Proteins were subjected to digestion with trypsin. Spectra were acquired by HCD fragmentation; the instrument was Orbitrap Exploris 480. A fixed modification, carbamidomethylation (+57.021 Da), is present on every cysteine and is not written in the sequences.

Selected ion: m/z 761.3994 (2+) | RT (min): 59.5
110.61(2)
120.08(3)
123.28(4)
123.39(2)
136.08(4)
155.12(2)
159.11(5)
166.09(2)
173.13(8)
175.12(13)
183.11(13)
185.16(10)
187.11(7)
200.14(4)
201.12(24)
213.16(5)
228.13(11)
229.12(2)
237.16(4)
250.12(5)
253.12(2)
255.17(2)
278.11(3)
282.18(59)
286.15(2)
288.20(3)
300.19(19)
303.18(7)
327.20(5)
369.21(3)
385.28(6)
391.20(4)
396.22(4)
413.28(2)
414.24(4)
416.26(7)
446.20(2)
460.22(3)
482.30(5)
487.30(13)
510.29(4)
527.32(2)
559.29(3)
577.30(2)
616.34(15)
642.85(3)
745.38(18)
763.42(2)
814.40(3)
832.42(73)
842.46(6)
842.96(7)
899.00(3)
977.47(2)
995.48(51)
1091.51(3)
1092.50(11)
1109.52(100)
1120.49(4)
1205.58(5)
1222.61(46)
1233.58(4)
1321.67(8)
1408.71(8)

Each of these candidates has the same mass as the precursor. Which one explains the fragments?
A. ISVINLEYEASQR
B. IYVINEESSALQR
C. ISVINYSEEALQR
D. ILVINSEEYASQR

C, which is ISVINYSEEALQR.

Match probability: 0.99
Marked peaks: 136.08 = Imm-Y; 159.11 = internal-SV-CO; 173.13 = a2; 175.12 = y1; 183.11 = b2-H2O; 185.16 = internal-VI-CO; 187.11 = internal-SV; 200.14 = internal-IN-CO; 201.12 = b2; 213.16 = internal-VI; 228.13 = internal-IN; 250.12 = internal-NY-CO; 278.11 = internal-NY; 282.18 = b3-H2O; 286.15 = y2-NH3; 300.19 = b3; 303.18 = y2; 327.20 = internal-VIN; 385.28 = a4; 391.20 = internal-INY; 413.28 = b4; 414.24 = internal-SVIN; 416.26 = y3; 487.30 = y4; 510.29 = b5-NH3; 527.32 = b5; 616.34 = y5; 745.38 = y6; 814.40 = y7-H2O; 832.42 = y7; 977.47 = y8-H2O; 995.48 = y8; 1091.51 = y9-H2O; 1092.50 = y9-NH3; 1109.52 = y9; 1205.58 = y10-NH3; 1222.61 = y10; 1321.67 = y11; 1408.71 = y12